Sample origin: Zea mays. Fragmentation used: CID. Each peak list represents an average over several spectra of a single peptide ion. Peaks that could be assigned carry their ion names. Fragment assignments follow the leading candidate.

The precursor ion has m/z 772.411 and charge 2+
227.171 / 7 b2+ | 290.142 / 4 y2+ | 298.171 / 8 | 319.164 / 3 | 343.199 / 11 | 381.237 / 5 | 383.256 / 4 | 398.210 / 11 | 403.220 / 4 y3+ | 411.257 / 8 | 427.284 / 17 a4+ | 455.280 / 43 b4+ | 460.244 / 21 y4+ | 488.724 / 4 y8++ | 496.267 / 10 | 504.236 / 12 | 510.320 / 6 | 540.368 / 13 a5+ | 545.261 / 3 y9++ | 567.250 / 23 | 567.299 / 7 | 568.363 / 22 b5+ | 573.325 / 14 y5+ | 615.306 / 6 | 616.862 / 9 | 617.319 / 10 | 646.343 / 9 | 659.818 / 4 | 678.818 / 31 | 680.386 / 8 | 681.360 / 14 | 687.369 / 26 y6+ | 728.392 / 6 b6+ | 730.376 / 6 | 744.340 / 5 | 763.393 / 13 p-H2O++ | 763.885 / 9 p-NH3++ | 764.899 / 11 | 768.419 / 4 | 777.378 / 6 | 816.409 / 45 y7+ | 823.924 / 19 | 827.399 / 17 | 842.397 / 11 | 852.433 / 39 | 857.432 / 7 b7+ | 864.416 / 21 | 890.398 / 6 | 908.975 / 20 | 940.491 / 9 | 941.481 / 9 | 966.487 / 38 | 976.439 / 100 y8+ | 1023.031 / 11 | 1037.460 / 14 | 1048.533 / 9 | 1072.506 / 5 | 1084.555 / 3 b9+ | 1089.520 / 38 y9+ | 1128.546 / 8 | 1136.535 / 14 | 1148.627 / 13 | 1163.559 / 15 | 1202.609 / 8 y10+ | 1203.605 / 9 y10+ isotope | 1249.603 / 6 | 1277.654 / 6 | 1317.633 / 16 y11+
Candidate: LLDLLC(cam)ENLGLDR
Assignment confidence: almost certain, 99%
Formula: C66H114N18O22S | Explained intensity: 46% | Cleavages seen: 10 of 12 | Stretches of unproven order: D12-R13